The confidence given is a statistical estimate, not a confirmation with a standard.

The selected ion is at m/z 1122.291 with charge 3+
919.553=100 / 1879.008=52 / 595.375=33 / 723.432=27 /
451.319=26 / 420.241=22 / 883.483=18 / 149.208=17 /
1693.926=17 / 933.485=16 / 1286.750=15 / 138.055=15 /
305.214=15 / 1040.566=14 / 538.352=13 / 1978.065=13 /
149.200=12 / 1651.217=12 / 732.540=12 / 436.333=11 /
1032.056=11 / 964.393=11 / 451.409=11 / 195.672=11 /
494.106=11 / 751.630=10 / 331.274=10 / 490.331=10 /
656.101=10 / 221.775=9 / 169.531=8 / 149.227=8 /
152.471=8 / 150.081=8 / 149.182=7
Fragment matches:
- 305.214: tag ion
- 420.241: b1
- 451.319: y1
- 490.331: int. K[TMTpro]G
- 538.352: y2
- 595.375: y3
- 723.432: y4
- 919.553: y6
- 933.485: b6
- 1286.750: y11
- 1693.926: b11
- 1879.008: b13
- 1978.065: b14
Sequence: [TMTpro]-DVVEGEK[TMTpro]GAEAANVTGPGGVPVQGSK[TMTpro]
Probability correct: 90%
Runners-up: none
Mods: a TMTpro tag on the N-terminus, a TMTpro tag on K7 and a TMTpro tag on K26
Elemental formula: C127[13C]21H245N33[15N]6O48
Share of listed intensity explained: 60%
Bond coverage: 11 of 25
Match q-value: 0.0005
Protein: Y-box-binding protein 1 (Ybx1, P62960)
Taxon: Mus musculus
Order not shown by the fragments: V2-E6, K7-A11, A12-N13, G16-V20, P21-V22

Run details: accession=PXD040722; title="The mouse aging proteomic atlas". Sample from Mus musculus. Experimental condition: strain: C57BL/6J; genotype: wild type; mixed in run: ages 6, 15, 24 and 30 months. The enzyme used for digestion was trypsin. Measured on Orbitrap Fusion Lumos.